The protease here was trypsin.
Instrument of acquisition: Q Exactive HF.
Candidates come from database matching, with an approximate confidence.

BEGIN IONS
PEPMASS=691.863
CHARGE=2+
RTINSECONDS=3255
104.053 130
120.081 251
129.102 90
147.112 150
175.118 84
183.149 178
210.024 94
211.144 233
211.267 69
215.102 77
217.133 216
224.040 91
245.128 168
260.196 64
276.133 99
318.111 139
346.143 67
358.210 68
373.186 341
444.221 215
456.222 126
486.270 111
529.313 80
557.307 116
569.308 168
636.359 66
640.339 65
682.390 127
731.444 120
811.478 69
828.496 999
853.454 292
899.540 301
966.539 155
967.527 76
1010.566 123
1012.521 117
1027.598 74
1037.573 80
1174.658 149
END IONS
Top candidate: VDMALYPLSAFR (confidence 90%)
Modified residues: none
Formula: C64H99N15O17S
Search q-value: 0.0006
Measured neutral mass: 1381.711 Da
Residues the ladder does not order: V1-D2, Y6-F11
Peak annotations:
ion	m/z
y1	175.12
y7	853.45
y8	966.54
y9	1037.57
b2	215.10
b3	346.14
imm(M)	104.05
imm(F)	120.08